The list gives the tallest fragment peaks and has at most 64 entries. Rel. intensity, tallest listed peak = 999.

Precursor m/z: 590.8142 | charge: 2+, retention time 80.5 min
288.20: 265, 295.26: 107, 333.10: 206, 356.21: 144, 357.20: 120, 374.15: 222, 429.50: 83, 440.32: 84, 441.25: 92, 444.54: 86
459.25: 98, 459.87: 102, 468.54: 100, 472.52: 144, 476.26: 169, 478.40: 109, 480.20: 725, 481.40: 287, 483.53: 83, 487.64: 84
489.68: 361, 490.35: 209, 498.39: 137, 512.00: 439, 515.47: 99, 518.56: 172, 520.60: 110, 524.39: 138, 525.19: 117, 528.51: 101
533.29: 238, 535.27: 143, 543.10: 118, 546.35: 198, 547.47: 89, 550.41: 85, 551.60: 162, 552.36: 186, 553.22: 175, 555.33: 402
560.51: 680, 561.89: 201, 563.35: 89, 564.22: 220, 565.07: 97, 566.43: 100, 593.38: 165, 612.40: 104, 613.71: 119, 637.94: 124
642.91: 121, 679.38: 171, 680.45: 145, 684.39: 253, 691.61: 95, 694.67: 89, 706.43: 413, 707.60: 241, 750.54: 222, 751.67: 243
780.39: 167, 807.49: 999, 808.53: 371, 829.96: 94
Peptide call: DSK[Carbamyl]TLLFGEK (0.90)
Elemental formula: C52H85N13O18 | Calculated mass: 1179.6136 Da | Precursor mass error: +0.2 ppm | Observed mass: 1179.614 Da | Order not shown by the fragments: D1-S2, G8-K10
Peaks accounted for: y3+ (333.10); b3-H2O+ (356.21); b3+ (374.15); y4+ (480.20); y8++ (489.68); y5+ (593.38); b6-NH3+ (684.39); y6+ (706.43); y6+ M+1 (707.60); y7+ (807.49); y7+ M+1 (808.53)

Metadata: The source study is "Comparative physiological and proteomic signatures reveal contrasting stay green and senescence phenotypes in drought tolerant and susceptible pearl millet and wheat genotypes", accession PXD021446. The study covers Triticum aestivum and [Pennisetum] glaucum subsp. monodii. Comparative physiological and proteomic study of drought stress responses in drought-tolerant and susceptible genotypes of pearl millet (843-22B, ICTP8203) and wheat (White Fife, TRI 5630). Roots, leaves and seeds were collected from well-watered control and drought-stressed plants with four biological replicates per condition to define stay-green and senescence proteome signatures. SDS/phenol protein extraction, SDS-PAGE pre-fractionation, in-gel trypsin digestion; 1 µg peptides on EASY-Spray C18 50 cm column, 90 min gradient, nESI-MS/MS on LTQ Orbitrap Elite, top-20 CID data-dependent acquisition; NSAF label-free quantification. Conditions of this sample: extract: total protein, SDS-PAGE pre-fractionated, in-gel tryptic digest. The proteins had been digested by trypsin. Fragment spectra were generated by CID and measured on LTQ Orbitrap Elite. Low-resolution MS/MS; allow 0.5 m/z on fragment masses.